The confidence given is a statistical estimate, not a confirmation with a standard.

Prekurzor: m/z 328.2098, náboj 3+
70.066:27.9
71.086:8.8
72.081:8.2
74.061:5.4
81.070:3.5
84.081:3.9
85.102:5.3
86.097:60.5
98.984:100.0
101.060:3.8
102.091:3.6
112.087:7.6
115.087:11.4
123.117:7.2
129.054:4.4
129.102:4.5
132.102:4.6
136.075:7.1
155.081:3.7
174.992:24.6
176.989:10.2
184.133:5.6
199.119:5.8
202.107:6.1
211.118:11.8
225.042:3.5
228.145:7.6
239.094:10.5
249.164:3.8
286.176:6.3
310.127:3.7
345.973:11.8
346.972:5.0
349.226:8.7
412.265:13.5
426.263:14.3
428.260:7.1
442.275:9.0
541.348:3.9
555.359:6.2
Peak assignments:
132.102,y(1) +L
286.176,y(3) +PG
442.275,y(4) +R
555.359,y(5) +I
228.145,b(2) +AR
428.260,b(4) +LS
541.348,b(5) +I
349.226,b(6)++ +R
426.263,b(8)++ +PG
211.118,b(2)-NH3
70.066,imm(P)
86.097,imm(L/I)
112.087,imm(R-NH3)
Peptide: ARLSIRPGL (prob. 99%)
Calculated mass: 981.6083 Da
Error: -0.8 ppm
Intensity explained: 38%
Bonds covered: 5 of 8
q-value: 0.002
Species: Homo sapiens

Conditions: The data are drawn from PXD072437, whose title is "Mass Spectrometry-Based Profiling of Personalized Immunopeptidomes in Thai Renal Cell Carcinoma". The sample originates from Homo sapiens. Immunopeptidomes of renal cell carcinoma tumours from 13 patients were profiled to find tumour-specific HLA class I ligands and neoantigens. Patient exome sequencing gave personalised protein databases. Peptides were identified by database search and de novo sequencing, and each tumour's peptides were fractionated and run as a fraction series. The sample: material: kidney tumour tissue; clinical group: renal cell carcinoma; extract: HLA class I immunopeptides (W6/32 immunoprecipitation); fraction: 2. No protease step here; the peptides were measured undigested. Instrument: Q Exactive HF.